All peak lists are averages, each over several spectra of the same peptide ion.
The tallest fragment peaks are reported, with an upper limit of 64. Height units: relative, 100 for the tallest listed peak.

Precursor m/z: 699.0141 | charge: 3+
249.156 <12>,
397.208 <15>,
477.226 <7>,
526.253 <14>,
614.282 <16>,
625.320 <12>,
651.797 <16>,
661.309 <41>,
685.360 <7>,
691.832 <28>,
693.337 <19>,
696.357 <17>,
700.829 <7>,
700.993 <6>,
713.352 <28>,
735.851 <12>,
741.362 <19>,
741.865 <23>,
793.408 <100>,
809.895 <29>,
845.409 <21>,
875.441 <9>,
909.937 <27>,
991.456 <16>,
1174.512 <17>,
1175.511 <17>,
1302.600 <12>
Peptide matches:
1. IYEAHVGMSGEKPAVSTYR - 99%
Mods: none
Chemical formula: C92H143N25O29S
Calculated mass: 2094.0204 Da
Backbone bonds with an ion: 11 of 18
Residues the ladder does not order: G7-E11, S16-R19
Peak identities: y7+ (793.41), y18+++ (661.31), y15++ (809.90), y13++ (691.83), b6+ (713.35), y17++ (909.94), y14++ 13C (741.87), y16++ (845.41), y14++ (741.36), parent-NH3+++ (693.34), b11+ 13C (1175.51), y6+ (696.36), b11+ (1174.51), y18++ (991.46), b12++ (651.80), b5+ (614.28), y7++ (397.21), y4+ (526.25), b14++ (735.85), b12+ (1302.60), y5+ (625.32), a2+ (249.16), b4+ (477.23), a6+ (685.36)

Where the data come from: Organism of origin: Zea mays. Acquired with CID fragmentation.